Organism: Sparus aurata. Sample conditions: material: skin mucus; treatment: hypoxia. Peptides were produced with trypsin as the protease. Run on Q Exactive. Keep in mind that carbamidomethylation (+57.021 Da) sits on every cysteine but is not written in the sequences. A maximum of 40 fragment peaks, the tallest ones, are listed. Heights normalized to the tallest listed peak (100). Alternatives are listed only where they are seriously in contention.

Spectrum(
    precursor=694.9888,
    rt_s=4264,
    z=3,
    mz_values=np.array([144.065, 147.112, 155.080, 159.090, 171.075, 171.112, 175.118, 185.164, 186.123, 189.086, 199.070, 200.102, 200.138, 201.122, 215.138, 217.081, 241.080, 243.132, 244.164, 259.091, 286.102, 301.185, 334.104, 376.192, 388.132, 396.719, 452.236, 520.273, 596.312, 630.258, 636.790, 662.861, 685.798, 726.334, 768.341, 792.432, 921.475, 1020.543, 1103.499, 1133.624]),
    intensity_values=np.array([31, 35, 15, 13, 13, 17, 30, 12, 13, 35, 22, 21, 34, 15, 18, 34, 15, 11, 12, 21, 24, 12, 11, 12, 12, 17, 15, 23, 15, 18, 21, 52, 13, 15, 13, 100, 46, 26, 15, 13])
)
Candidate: DTSEEEEELVEPVSAHGPK picked at isotope +1
Estimated confidence: fairly confident
Modified residues: none; Molecular formula: C87H136N22O37; Calculated mass: 2080.9437 Da; Intensity explained: 56%; Bonds covered: 9 of 18; Measured neutral mass: 2081.945 Da (M+1 peak); Order not shown by the fragments: D1-T2, S3-E8, P12-V13, S14-H16
Annotated peaks:
- y8, 792.432
- y9, 921.475
- a2, 189.086
- y1, 147.112
- b2, 217.081
- y10, 1020.543
- b3-H2O, 286.102
- b2-H2O, 199.070
- int. EE, 259.091
- int. EL-CO, 215.138
- y8²⁺, 396.719
- y9-H2O²⁺, 452.236
- y6, 596.312
- int. GP, 155.080
- int. EE-H2O, 241.080
- y11, 1133.624
- y2, 244.164
- y3, 301.185
- int. EEE, 388.132
- int. EL, 243.132